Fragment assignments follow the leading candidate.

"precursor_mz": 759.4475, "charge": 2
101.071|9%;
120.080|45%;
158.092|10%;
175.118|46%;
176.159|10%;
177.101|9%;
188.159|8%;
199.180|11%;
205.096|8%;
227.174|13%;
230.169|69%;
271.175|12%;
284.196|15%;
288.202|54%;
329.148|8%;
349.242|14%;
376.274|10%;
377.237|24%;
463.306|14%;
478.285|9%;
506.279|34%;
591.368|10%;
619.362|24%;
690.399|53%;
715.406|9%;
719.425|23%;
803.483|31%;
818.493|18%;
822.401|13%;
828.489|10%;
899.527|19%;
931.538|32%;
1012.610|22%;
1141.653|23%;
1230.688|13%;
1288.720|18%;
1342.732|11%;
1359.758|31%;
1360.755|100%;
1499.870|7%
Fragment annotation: y1 +R 175.118, y2 +L 288.202, y6 715.406, y7 +I 828.489, y8 +A 899.527, y9 +L 1012.610, y10 +E 1141.653, b1 +(+229.16)-F 377.237, b2 +E 506.279, b3 +L 619.362, b4 +A 690.399, b5 +I 803.483, b6 +Q 931.538, b9 +LGE 1230.688, y1-NH3 158.092, y2-NH3 271.175, a1 349.242, a2 478.285, a3 591.368, imm(Q) 101.071, imm(F) 120.080, cleaved tag 230.169
Ranking:
1) (+229.16)-FELAIQLGELR: near certain, 99%
PTMs: a TMT 6/10/11-plex tag on the N-terminus
Chemical formula: C67[13C]4H117N16[15N]O19
Calculated mass: 1516.8816 Da
Error: -0.8 ppm
Matched intensity: 64%
Bonds covered: 8 of 10
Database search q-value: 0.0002
From protein: Coatomer subunit beta' (NEMVEDRAFT_v1g239070, A7RL77)
Organism: Nematostella vectensis

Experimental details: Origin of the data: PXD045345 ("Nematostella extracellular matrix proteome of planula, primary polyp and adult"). Taxon: Nematostella vectensis. The sample: material: decellularized mesoglea (extracellular matrix). The digest was prepared with trypsin. Tandem mass spectra were obtained on Q Exactive.